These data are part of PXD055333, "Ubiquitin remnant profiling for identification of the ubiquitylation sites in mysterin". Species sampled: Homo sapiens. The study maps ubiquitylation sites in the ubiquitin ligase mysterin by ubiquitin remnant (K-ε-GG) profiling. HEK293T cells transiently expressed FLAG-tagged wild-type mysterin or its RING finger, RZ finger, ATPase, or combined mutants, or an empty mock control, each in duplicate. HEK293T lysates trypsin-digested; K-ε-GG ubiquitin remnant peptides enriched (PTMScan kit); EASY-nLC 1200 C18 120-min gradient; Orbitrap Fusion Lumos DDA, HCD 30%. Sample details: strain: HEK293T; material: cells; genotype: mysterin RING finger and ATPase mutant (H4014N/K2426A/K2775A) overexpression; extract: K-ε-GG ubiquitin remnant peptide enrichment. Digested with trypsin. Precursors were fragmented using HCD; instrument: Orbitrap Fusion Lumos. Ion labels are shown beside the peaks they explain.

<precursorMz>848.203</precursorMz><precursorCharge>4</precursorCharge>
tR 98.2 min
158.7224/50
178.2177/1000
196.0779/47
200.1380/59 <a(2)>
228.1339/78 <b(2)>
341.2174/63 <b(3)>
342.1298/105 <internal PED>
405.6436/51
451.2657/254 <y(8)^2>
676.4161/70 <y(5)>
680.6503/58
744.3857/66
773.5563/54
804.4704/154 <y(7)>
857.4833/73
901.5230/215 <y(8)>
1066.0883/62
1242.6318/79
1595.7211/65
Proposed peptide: NLILAGVK(+114.04)GLTMLDHEQVTPEDPGAQFLIR (0.60); another sequence or form (0.40)